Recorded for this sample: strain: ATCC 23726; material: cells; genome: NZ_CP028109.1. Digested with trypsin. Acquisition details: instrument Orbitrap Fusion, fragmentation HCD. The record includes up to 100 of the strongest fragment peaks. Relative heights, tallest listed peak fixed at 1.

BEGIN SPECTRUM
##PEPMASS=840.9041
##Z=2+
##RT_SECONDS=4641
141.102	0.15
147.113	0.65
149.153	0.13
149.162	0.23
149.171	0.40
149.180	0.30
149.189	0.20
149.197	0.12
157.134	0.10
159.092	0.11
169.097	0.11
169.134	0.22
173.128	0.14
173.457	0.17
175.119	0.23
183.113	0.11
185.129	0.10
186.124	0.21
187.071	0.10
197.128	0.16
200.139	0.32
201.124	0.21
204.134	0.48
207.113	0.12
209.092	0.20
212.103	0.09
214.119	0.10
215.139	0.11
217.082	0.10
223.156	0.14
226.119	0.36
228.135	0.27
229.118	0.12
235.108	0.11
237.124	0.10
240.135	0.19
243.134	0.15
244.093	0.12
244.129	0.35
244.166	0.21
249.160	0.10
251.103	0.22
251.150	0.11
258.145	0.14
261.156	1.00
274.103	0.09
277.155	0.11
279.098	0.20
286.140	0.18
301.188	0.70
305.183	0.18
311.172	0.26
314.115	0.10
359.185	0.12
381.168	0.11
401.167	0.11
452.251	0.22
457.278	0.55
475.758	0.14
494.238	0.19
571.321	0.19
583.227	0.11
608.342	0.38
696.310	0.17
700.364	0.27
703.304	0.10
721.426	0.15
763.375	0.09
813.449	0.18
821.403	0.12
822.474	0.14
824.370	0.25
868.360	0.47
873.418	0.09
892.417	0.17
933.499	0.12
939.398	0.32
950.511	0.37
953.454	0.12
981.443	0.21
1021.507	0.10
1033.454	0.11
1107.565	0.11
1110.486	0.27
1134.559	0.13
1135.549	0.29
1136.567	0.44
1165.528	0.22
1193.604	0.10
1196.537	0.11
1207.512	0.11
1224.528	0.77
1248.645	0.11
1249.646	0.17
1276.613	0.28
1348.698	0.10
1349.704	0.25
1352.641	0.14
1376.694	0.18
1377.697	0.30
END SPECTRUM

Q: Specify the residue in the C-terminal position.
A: Residue: lysine (K).

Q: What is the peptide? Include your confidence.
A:
1. N[+0.9840]GIDSGWHIENPVNK	98%

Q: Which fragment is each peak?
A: 147.113: y1 | 159.092: immonium W | 244.129: y2-NH3 | 258.145: a3 | 261.156: y2 | 286.140: b3 | 311.172: internal NPV | 381.168: internal GWH | 401.167: b4 | 457.278: y4 | 475.758: y8 2+ | 494.238: internal HIEN | 571.321: y5 | 700.364: y6 | 813.449: y7 | 868.360: b8 | 950.511: y8 | 953.454: a9 | 981.443: b9 | 1110.486: b10 | 1193.604: y10 | 1196.537: a11 | 1207.512: b11-NH3 | 1224.528: b11

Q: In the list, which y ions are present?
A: y1, y2, y4, y5, y6, y7, y8 and y10.

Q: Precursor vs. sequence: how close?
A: Taking 840.9025 as the calculated m/z, the error equals +2.0 ppm.

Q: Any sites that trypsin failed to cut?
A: No, none.